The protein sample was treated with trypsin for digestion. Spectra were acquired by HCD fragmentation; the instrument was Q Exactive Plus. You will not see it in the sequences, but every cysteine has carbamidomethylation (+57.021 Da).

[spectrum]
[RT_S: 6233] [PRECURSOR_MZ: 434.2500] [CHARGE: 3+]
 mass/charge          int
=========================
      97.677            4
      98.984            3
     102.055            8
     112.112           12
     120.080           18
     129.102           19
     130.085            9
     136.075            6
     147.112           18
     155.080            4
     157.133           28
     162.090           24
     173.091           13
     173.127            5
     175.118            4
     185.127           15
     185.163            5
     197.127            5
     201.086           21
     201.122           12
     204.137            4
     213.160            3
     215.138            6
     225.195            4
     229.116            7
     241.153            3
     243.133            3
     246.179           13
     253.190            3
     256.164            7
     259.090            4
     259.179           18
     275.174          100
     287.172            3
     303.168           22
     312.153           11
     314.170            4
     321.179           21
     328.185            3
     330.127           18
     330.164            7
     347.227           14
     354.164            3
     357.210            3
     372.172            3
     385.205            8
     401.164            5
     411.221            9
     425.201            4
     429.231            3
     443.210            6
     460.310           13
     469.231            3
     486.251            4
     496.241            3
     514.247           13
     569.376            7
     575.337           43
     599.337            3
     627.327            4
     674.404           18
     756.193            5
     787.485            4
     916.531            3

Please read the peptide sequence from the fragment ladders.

Neutral mass 1299.728 Da (precursor m/z 434.2500, 3+).

y series, read from the C-terminus, beginning at water plus a proton (19.018):
y1 147.112: +128.094 = K
y2 246.179: +99.067 = V
y3 347.227: +101.048 = T
y4 460.310: +113.083 = L/I
y5 575.337: +115.027 = tentatively D
y6 674.404: +99.067 = V
y7 787.485: +113.081 = L/I
y8 916.531: +129.046 = tentatively E
MH+ exceeds the last y ion by 384.20, corresponding to unidentified residues

b series | from N-terminus | start H+ (1.007):
b2 185.127: +184.120 = possibly A + L/I (order not shown)
b3 256.164: +71.037 = A
b4 385.205: +129.041 = E
b5 514.247: +129.042 = tentatively E
b6 627.327: +113.080 = L/I

Together the steps give [gap 184.120]AE[gap 129.042]LV[gap 115.027]LTVK, with each open stretch written as its mass. Read L as L or I.

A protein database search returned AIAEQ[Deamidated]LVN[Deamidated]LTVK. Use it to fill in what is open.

AI weighs 184.121, for the gap of 184.120.
Q[Deamidated] weighs 129.043, for the gap of 129.042.
N[Deamidated] weighs 115.027, for the gap of 115.027.
Peptide mass: 1299.729 Da (calculated).

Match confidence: near certain, 99%
Assigned peaks: y1 147.11, y2 246.18, y3 347.23, y4 460.31, y5 575.34, y6 674.40, y7 787.49, y8 916.53, b2 185.13, b3 256.16, b4 385.21, b5 514.25, b6 627.33, y1-H2O 129.10, y1-NH3 130.09, b5-H2O 496.24, a2 157.13, a4 357.21, a5 486.25, a6 599.34, internal-N[Deamidated]LT-H2O 312.15, internal-IAE 314.17, internal-LVN[Deamidated] 328.19, internal-AEQ[Deamidated] 330.13, internal-N[Deamidated]LT 330.16, internal-EQ[Deamidated]L-H2O 354.16, internal-EQ[Deamidated]L 372.17, internal-VN[Deamidated]LT 429.23, internal-IAEQ[Deamidated] 443.21, immonium E 102.06